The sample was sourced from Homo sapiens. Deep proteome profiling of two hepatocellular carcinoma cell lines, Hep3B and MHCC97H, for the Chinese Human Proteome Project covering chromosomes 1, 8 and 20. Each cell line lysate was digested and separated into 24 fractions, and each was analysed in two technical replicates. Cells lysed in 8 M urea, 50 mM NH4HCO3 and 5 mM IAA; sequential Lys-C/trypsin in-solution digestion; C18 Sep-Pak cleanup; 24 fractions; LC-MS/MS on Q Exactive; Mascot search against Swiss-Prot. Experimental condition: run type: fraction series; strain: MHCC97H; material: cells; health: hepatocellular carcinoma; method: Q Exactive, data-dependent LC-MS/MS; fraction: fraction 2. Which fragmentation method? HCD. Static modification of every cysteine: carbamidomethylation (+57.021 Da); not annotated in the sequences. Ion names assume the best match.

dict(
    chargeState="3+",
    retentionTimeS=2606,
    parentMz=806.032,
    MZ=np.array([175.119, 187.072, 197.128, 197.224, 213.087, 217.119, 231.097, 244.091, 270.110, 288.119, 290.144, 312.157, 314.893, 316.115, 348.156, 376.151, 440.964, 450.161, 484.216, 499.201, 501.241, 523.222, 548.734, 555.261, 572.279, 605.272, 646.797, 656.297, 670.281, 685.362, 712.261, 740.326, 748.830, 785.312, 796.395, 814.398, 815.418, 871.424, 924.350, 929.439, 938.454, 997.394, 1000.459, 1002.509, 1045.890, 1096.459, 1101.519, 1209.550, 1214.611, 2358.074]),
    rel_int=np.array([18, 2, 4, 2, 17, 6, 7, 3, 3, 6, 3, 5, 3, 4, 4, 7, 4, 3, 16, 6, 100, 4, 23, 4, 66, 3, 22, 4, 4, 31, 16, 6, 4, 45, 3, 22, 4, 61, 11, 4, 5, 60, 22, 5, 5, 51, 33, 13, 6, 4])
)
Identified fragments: 501.24 is y4, 572.28 is y5, 871.42 is y8, 1101.52 is y10, 685.36 is y6, 814.40 is y7, 1000.46 is y9, 175.12 is y1, 213.09 is internal DP, 484.22 is y4-NH3, 231.10 is internal TE, 1214.61 is y11, 288.12 is internal TEG, 312.16 is internal PDV, 555.26 is y5-NH3, 316.12 is internal EGE, 796.40 is y7-H2O, 270.11 is internal TEG-H2O, 290.14 is y2, 187.07 is internal EG
Peptide call: [Acetyl]-M[Oxidation]EYFFDPDVLTEGELAPNDR - 90%
Modified residues: acetylation on the N-terminus and oxidation on M1 | Formula: C107H154N24O38S | Explained intensity: 56% | Bond coverage: 10 of 19 | Protein match: Terminal uridylyltransferase 7 (TUT7, Q5VYS8) | Location: 1326-1345 | Species: Homo sapiens | Precursor neutral mass: 2415.074 Da